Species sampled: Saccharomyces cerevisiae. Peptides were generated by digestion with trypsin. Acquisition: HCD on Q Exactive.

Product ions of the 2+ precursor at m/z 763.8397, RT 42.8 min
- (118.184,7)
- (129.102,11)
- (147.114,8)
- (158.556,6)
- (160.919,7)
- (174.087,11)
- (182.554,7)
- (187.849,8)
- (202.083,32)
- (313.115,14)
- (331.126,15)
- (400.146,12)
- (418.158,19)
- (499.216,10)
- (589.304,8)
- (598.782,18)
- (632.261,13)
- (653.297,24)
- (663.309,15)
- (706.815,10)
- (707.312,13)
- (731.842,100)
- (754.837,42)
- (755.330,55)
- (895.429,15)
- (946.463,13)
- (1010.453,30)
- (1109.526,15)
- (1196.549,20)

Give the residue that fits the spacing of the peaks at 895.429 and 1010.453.
For a gap of 115.024, the match is aspartate (D), with residue mass 115.027.

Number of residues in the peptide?
14 residues.

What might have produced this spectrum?
NSESVDNKSM[Oxidation]GSQK
Confidence: 99%
Alternatives: -

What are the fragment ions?
731.842 (precursor-CH4SO^2), 755.330 (precursor-NH3^2), 754.837 (precursor-H2O^2), 202.083 (b2), 1010.453 (y9), 653.297 (y6), 1196.549 (y11), 418.158 (b4), 598.782 (y11^2), 331.126 (b3), 663.309 (y12^2), 895.429 (y8), 1109.526 (y10), 313.115 (b3-H2O), 632.261 (b6), 707.312 (y13^2 iso1), 946.463 (y9-CH4SO), 400.146 (b4-H2O), 129.102 (y1-H2O), 174.087 (a2), 706.815 (y13^2), 499.216 (b5-H2O), 147.114 (y1)

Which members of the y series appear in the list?
y1, y6, y8, y9, y10, y11, y12 and y13.

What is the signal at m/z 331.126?
Ion b3 is the peak at m/z 331.126: the first 3 residues (NSE), charge 1+.

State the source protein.
5'-3' exoribonuclease 1 (XRN1, P22147), residues 1299 to 1312.

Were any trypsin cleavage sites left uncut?
1, namely after K8.